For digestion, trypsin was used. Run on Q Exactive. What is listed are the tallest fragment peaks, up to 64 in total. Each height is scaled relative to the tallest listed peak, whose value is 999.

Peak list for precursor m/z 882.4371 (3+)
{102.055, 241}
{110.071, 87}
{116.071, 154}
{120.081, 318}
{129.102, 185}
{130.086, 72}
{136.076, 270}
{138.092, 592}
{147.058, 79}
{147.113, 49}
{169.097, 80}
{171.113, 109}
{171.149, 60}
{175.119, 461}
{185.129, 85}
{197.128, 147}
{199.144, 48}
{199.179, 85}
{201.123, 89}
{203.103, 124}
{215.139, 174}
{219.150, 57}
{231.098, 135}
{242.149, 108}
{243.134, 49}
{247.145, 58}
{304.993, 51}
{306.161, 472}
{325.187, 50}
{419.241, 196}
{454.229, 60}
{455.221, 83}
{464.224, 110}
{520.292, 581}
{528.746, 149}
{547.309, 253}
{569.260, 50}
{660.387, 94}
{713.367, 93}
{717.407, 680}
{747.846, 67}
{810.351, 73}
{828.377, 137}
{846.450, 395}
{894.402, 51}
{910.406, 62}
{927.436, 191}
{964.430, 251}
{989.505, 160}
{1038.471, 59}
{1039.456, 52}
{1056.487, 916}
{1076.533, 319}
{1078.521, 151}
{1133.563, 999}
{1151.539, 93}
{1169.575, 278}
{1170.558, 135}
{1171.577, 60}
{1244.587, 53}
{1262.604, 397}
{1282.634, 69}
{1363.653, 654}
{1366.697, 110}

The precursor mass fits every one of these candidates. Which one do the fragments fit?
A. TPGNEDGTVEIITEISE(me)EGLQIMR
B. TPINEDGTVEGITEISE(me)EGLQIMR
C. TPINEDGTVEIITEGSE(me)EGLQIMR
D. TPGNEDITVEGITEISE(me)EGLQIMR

Select C (TPINEDGTVEIITEGSE(me)EGLQIMR).

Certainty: 0.85
Fragment annotation:
175.12: y1 +R
306.16: y2 +M
419.24: y3 +I
547.31: y4 +Q
660.39: y5 +L
717.41: y6 +G
846.45: y7 +E
989.51: y8 +E(me)
1076.53: y9 +S
1133.56: y10 +G
1262.60: y11 +E
1363.65: y12 +T
828.38: b8
927.44: b9 +V
1056.49: b10 +E
1169.58: b11 +I
1282.63: b12 +I
1244.59: y11-H2O
810.35: b8-H2O
910.41: b9-NH3
1038.47: b10-H2O
1039.46: b10-NH3
1151.54: b11-H2O
1366.70: b13-NH3
171.11: a2
197.13: int. IT-H2O
201.12: int. TV
203.10: int. TE-CO
215.14: int. IT
231.10: int. TE
242.15: int. LQ
243.13: int. EI
325.19: int. PIN
454.23: int. PINE
569.26: int. PINED
102.06: immonium E